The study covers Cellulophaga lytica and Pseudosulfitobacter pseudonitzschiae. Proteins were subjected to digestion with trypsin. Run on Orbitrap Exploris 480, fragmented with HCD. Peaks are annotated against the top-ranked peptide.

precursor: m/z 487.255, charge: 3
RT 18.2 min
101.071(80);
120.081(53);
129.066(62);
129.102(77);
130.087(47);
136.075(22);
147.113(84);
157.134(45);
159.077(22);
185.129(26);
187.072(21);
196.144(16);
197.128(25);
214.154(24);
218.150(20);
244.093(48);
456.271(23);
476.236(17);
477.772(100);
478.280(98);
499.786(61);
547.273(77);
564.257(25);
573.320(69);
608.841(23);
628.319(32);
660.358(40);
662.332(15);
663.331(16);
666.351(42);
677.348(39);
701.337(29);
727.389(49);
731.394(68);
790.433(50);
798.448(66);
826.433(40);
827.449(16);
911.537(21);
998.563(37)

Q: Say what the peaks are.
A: y(1) +K 147.113, y(7) 798.448, y(8) +L 911.537, y(8)^2 456.271, y(9) +S 998.563, y(9)^2 499.786, y(10)^2 +F 573.320, y(11)^2 +A 608.841, y(12)^2 +D 666.351, b(2) +GA 129.066, b(3) +D 244.093, y(1)-H2O 129.102, y(1)-NH3 130.087, a(2) 101.071, internal AD-CO 159.077, internal AD 187.072, F immonium 120.081

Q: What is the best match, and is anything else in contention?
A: GADAFSLSEHVAKK (probable)
Probable second peptide in the scan: QLALAEEAK/2 at m/z 486.77, with y(2) 218.150, y(4) 476.236, y(5) 547.273, y(6) 660.358, y(7) 731.394, b(8) 826.433